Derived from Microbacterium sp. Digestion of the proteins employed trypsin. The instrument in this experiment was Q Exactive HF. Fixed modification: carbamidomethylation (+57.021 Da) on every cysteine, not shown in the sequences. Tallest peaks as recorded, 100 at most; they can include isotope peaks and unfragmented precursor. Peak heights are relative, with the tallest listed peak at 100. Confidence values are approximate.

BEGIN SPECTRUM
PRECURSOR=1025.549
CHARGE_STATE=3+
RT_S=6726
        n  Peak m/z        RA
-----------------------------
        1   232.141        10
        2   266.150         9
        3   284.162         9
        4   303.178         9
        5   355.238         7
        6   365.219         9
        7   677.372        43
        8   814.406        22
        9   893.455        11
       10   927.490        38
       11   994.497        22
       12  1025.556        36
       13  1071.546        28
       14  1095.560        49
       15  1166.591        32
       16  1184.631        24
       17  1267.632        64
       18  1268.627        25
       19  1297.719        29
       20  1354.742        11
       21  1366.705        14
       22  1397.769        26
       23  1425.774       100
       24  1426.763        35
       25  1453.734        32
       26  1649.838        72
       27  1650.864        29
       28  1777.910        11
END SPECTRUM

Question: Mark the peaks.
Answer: 1425.774 = b14, 1649.838 = y17, 1267.632 = y13, 1095.560 = y11, 677.372 = y7, 927.490 = b8, 1453.734 = y15, 1166.591 = y12, 1297.719 = b12, 1071.546 = b10, 1268.627 = y13 M+1, 1184.631 = b11, 814.406 = b7, 994.497 = y10, 1366.705 = y14, 1354.742 = b13, 893.455 = y9, 1777.910 = y19, 232.141 = y2, 266.150 = internal-PVS-H2O, 284.162 = internal-PVS, 303.178 = y3, 355.238 = internal-ILGA

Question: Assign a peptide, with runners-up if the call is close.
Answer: RSEAQELLSGILGAPVSVTATTTDGLGFAGR
Certainty: fairly high, 90%
Lower-ranked matches: none close

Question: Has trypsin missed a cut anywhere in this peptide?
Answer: 1, namely after R1.

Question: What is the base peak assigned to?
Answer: What appears at m/z 1425.774 is b14, namely the first 14 residues (RSEAQELLSGILGA), charge 1+.

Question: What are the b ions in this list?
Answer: b7, b8, b10, b11, b12, b13 and b14.

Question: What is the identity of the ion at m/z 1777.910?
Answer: The ion observed at m/z 1777.910 is y19. It represents the last 19 residues (GAPVSVTATTTDGLGFAGR), charge 1+.